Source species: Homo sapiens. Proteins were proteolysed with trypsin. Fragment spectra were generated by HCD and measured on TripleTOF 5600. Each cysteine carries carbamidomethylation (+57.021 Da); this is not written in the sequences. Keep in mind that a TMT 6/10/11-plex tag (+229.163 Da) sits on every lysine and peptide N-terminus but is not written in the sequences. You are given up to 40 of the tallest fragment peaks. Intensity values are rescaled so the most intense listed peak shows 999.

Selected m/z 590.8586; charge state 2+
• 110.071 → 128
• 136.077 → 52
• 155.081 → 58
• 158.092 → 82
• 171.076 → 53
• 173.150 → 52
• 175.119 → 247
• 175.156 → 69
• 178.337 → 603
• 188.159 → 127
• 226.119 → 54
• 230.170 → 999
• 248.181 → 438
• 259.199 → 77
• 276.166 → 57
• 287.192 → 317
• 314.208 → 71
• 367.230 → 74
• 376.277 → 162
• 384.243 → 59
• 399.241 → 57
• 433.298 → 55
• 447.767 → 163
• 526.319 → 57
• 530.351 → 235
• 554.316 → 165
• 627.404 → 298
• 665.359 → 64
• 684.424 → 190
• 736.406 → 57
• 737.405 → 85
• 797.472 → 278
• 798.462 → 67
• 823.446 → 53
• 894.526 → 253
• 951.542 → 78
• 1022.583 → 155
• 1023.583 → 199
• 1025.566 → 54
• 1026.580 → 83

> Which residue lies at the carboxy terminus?
K, that is, lysine.

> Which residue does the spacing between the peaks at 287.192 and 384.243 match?
That is a gap of 97.051, so it matches proline (P) (residue mass 97.053).

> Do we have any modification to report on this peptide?
Yes - oxidation on P3.

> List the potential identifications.
GPP[Oxidation]GPPGK, high, 90%

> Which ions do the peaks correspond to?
[(230.170, "cleaved tag"), (259.199, "a1"), (287.192, "b1"), (314.208, "y4(2+)"), (376.277, "y1"), (384.243, "b2"), (399.241, "y6(2+)"), (433.298, "y2"), (447.767, "y7(2+)"), (526.319, "a4"), (530.351, "y3"), (554.316, "b4"), (627.404, "y4"), (684.424, "y5"), (797.472, "y6"), (894.526, "y7")]

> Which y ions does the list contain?
y1, y2, y3, y4, y5, y6 and y7.

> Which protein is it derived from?
Collagen alpha-1(XXII) chain (COL22A1, Q8NFW1), residues 1500 to 1507; it is shared, with other genes numbering 9.

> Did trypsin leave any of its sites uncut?
There are none.

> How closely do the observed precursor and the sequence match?
Against the calculated m/z of 590.8582, the error is +0.8 ppm.